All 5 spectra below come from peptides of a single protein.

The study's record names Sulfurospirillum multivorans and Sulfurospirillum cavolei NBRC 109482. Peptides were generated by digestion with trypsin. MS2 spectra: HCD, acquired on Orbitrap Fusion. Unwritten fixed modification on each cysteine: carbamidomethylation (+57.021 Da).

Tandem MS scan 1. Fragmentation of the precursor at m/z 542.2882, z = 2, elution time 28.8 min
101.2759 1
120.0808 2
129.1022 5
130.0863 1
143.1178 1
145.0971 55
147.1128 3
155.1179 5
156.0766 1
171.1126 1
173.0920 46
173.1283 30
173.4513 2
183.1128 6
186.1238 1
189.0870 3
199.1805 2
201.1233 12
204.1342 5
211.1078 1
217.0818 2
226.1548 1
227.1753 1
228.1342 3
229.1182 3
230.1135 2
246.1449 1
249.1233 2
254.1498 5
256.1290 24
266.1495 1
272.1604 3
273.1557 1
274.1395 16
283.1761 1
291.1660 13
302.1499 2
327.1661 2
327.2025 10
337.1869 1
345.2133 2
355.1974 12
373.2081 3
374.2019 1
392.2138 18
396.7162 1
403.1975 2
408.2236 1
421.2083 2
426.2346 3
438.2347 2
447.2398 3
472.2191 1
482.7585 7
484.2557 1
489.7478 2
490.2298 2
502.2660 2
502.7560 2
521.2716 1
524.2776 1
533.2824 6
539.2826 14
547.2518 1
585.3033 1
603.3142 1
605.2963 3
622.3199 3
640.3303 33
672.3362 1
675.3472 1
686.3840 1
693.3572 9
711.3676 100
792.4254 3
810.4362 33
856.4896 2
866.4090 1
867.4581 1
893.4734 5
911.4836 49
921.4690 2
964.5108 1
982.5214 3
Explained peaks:
120.0808  immonium F
129.1022  y1-18
130.0863  y1-17
143.1178  int VA-28
145.0971  a2
147.1128  y1
171.1126  int VA
173.0920  b2
173.1283  int TV-28
183.1128  int TV-18
186.1238  y2-18
189.0870  int TS
201.1233  int TV
204.1342  y2
246.1449  a3
249.1233  int TF
254.1498  int ATV-18
256.1290  b3-18
272.1604  int ATV
273.1557  y3-18
274.1395  b3
291.1660  y3
345.2133  a4
355.1974  b4-18
373.2081  b4
374.2019  y4-18
392.2138  y4
396.7162  y8-18^2+
421.2083  int ATFT
426.2346  b5-18
447.2398  y9-18^2+
482.7585  y10-18^2+
521.2716  y5-18
533.2824  precursor-18^2+
539.2826  y5
622.3199  y6-18
640.3303  y6
693.3572  y7-18
711.3676  y7
792.4254  y8-18
810.4362  y8
893.4734  y9-18
911.4836  y9
964.5108  y10-18
982.5214  y10
Best hit: TATVATFTSGK
Match confidence: 0.99

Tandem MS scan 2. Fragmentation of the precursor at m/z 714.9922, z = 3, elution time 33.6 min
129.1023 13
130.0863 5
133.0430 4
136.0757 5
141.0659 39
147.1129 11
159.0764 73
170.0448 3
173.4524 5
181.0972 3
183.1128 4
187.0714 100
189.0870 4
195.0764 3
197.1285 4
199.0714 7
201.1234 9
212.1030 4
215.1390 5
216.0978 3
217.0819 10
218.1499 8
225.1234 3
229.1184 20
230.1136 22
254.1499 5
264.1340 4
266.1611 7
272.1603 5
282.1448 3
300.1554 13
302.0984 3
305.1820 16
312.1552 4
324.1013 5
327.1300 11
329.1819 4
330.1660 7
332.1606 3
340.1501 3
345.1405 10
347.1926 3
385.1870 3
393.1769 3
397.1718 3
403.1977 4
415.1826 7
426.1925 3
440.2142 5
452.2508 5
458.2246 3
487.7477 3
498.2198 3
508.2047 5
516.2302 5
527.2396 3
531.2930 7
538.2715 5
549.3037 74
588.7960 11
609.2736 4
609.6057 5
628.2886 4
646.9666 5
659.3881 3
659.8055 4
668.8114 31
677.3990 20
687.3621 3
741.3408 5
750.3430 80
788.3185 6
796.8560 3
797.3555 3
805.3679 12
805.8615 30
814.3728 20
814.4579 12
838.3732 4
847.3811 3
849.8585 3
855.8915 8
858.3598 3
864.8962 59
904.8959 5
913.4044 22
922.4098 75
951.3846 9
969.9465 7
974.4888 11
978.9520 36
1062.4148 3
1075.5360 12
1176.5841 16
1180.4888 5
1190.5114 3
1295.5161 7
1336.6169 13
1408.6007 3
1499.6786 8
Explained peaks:
129.1023  y1-18
130.0863  y1-17
133.0430  immonium C(cam)
136.0757  immonium Y
147.1129  y1
159.0764  a2
187.0714  b2
189.0870  int DT-28
199.0714  int DT-18
201.1234  y2-17
212.1030  int TQ-18
217.0819  int DT
218.1499  y2
229.1184  int LD
230.1136  int TQ
266.1611  int HK
272.1603  a3
282.1448  b3-18
300.1554  b3
305.1820  y3
312.1552  int LDT-18
324.1013  int YC
327.1300  int DTQ-18
330.1660  int LDT
332.1606  int PFS
345.1405  int DTQ
393.1769  int TQY
397.1718  b4-18
403.1977  int PFSA
415.1826  b4
426.1925  int CHK
452.2508  y4
458.2246  int LDTQ
487.7477  y8^2+
498.2198  b5-18
508.2047  int DTQY
516.2302  b5
527.2396  int TCHK
531.2930  y5-18
538.2715  y9^2+
549.3037  y5
588.7960  y10^2+
659.3881  y6-18
659.8055  y11-18^2+
668.8114  y11^2+
677.3990  y6
741.3408  y12-18^2+
750.3430  y12^2+
805.3679  y13-18^2+
805.8615  y13-17^2+
814.3728  y13^2+
814.4579  y7
855.8915  y14-18^2+
864.8962  y14^2+
913.4044  y15-18^2+
922.4098  y15^2+
969.9465  y16-18^2+
974.4888  y8
978.9520  y16^2+
1075.5360  y9
1176.5841  y10
1336.6169  y11
1499.6786  y12
Best hit: GELDTQYCTTCHKPFSAK
Match confidence: 0.99

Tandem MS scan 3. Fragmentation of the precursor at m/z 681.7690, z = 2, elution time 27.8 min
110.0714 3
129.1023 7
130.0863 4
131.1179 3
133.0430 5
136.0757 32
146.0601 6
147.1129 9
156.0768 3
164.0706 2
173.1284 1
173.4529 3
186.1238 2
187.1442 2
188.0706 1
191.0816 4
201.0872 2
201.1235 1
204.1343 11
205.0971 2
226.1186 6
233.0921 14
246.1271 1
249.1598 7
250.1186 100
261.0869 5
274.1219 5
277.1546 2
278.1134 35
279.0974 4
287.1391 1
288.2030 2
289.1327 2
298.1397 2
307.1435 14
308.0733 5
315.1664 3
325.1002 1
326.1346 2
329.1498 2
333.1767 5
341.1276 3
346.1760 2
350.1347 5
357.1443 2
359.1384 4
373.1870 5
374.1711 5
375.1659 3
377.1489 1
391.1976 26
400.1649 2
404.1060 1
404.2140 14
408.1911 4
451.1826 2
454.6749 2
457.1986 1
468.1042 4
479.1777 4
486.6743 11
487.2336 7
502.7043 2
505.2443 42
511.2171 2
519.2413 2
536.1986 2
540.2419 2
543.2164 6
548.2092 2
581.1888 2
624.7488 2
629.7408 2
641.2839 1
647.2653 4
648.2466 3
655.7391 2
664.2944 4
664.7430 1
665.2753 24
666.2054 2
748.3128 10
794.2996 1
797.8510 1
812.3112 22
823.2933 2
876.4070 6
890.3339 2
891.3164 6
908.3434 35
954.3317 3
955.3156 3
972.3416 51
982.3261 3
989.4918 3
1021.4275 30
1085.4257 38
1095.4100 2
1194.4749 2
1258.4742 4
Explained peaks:
129.1023  y1-18
130.0863  y1-17
133.0430  immonium C(cam)
136.0757  immonium Y
147.1129  y1
246.1271  int LC-28
249.1598  int YL-28
250.1186  a2
261.0869  b2-17
274.1219  int LC
277.1546  int YL
278.1134  b2
289.1327  y2-18
307.1435  y2
308.0733  int CM[Oxidation]
341.1276  int CPT-18
359.1384  int CPT
373.1870  b3-18
374.1711  b3-17
391.1976  b3
408.1911  y3
454.6749  y7-64^2+
468.1042  int CM[Oxidation]C
486.6743  y7^2+
487.2336  y4-18
505.2443  y4
511.2171  y8-64^2+
543.2164  y8^2+
581.1888  int LCM[Oxidation]C
624.7488  y9^2+
647.2653  y5-18
648.2466  y5-17
665.2753  y5
748.3128  y6-64
794.2996  y6-18
812.3112  y6
908.3434  y7-64
954.3317  y7-18
955.3156  y7-17
972.3416  y7
1021.4275  y8-64
1085.4257  y8
Best hit: NYLCM[Oxidation]CPTCK
Match confidence: 0.99

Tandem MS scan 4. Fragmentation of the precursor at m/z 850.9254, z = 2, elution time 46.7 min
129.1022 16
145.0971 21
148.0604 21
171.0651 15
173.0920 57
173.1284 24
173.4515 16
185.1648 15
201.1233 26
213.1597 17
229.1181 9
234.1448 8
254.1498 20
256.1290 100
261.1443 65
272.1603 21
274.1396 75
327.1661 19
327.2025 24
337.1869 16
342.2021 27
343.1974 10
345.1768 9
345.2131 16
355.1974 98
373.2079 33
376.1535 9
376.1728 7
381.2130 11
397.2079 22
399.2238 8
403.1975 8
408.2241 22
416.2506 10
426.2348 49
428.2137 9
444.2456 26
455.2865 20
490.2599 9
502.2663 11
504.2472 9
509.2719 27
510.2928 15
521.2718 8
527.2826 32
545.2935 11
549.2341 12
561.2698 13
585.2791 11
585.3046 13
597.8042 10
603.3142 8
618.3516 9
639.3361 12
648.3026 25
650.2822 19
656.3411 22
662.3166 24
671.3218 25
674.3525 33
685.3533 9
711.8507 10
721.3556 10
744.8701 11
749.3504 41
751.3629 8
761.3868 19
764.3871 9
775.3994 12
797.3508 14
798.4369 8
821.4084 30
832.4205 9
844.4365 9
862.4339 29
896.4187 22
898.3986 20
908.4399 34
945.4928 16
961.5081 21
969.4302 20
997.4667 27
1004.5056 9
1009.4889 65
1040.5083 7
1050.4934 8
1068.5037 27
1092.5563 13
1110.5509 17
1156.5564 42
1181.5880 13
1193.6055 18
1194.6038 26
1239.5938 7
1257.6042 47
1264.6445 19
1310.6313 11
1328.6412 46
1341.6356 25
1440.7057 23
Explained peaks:
145.0971  a2
148.0604  y1
173.0920  b2
173.1284  int TV-28
185.1648  int VI-28
201.1233  int TV
213.1597  int VI
254.1498  int ATV-18
256.1290  b3-18
261.1443  y2
272.1603  int ATV
274.1396  b3
342.2021  y3-18
343.1974  int ATVA
345.2131  a4
355.1974  b4-18
373.2079  b4
376.1535  int EM[Oxidation]V
416.2506  a5
426.2348  b5-18
444.2456  b5
504.2472  int KEM[Oxidation]V
527.2826  b6-18
545.2935  b6
597.8042  b12^2+
662.3166  b13-18^2+
671.3218  b13^2+
674.3525  b7-18
711.8507  b14-18^2+
764.3871  y6
775.3994  b8-18
821.4084  y7
844.4365  y8-64
862.4339  b9-18
908.4399  y8
945.4928  y9-64
1009.4889  y9
1092.5563  y10-64
1156.5564  y10
1193.6055  y11-64
1194.6038  b12
1239.5938  y11-18
1257.6042  y11
1264.6445  y12-64
1310.6313  y12-18
1328.6412  y12
1341.6356  b13
1440.7057  b14
Best hit: TATVATFTSGKEM[Oxidation]VIE
Match confidence: 0.99

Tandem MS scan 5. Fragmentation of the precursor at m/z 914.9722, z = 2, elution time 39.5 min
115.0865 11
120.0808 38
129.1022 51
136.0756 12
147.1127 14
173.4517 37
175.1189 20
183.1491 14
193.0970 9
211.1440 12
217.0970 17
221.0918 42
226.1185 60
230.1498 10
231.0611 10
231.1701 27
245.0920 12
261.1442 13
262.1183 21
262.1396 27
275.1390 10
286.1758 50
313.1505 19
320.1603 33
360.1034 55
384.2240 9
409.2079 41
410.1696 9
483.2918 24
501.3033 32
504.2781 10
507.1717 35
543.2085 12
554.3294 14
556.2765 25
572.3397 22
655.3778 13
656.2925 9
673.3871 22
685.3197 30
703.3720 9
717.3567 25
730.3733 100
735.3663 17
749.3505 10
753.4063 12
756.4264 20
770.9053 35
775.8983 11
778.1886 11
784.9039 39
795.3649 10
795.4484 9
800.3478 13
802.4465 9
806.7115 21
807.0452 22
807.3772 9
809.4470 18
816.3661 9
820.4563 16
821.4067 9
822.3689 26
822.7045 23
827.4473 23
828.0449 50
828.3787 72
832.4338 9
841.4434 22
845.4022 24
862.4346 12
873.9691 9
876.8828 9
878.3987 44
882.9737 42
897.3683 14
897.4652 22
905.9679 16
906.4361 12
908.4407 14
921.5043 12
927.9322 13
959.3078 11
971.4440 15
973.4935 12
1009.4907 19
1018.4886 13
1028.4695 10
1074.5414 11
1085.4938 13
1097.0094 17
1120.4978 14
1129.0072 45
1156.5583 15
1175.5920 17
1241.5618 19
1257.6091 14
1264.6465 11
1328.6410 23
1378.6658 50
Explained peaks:
120.0808  immonium F
230.1498  b2
261.1442  y2
320.1603  int ATF
384.2240  b4-18
483.2918  b5-18
501.3033  b5
554.3294  b6-18
572.3397  b6
655.3778  b7-18
673.3871  b7
735.3663  b14^2+
775.8983  b15-18^2+
784.9039  b15^2+
802.4465  b8-18
820.4563  b8
821.4067  y7
832.4338  b16-18^2+
841.4434  b16^2+
882.9737  precursor-64^2+
905.9679  precursor-18^2+
908.4407  y8
921.5043  b9
1009.4907  y9
1156.5583  y10
1257.6091  y11
1264.6465  y12-64
1328.6410  y12
Best hit: KTATVATFTSGKEM[Oxidation]VIE
Match confidence: 0.99
Probably co-isolated: FNPQSNNSVSSAGM[Oxidation]MTTKDPELSER (3+), giving y1 175.1189, b2 262.1183, y4 504.2781, y6 730.3733, y7 845.4022, y8 973.4935, y9 1074.5414, y10 1175.5920

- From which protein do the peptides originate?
  Hydrogenase-4 component H (hyfH, A0AA86E0E2, Sulfurospirillum multivorans).

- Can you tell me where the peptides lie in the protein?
  GELDTQYCTTCHKPFSAK (111-128), NYLCMCPTCK (153-162), KTATVATFTSGKEMVIE (163-179), TATVATFTSGK (164-174), TATVATFTSGKEMVIE (164-179).

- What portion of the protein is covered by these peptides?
  Out of 179 residues, 45; that is 25%.